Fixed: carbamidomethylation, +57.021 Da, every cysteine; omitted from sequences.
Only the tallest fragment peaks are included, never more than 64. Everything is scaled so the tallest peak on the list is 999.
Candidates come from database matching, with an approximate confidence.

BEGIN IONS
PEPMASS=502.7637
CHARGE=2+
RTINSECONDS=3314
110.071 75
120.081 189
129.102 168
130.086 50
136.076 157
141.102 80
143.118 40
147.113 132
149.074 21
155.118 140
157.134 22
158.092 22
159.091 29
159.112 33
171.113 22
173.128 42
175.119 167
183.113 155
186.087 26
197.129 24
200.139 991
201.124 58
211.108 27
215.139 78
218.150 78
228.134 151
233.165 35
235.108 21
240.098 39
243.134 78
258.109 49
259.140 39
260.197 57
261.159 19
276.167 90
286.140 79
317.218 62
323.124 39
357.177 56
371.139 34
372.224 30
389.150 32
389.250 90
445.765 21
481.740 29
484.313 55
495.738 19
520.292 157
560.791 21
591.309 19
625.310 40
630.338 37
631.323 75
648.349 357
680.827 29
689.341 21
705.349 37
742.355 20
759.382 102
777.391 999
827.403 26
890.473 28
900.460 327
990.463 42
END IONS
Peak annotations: 175.119 is y1 +R, 276.167 is y2 +T, 389.250 is y3 +L, 520.292 is y4 +M, 648.349 is y5 +Q, 777.391 is y6 +E, 890.473 is y7 +I, 228.134 is b2 +NI, 357.177 is b3 +E, 158.092 is y1-17, 259.140 is y2-17, 372.224 is y3-17, 630.338 is y5-18, 631.323 is y5-17, 759.382 is y6-18, 211.108 is b2-17, 200.139 is a2, 197.129 is internal LT-18, 215.139 is internal LT, 240.098 is internal EQ-18, 243.134 is internal IE, 258.109 is internal EQ, 371.139 is internal EQM-18, 389.150 is internal EQM
Best hit: NIEQMLTR (secure)
PTMs: none
Chemical formula: C41H73N13O14S
Mass error: +0.8 ppm
Matched intensity: 60%
Cleavages seen: 7 of 7
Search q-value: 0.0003

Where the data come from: The sample was digested using trypsin. Instrument: Orbitrap Exploris 480 (fragmentation by HCD).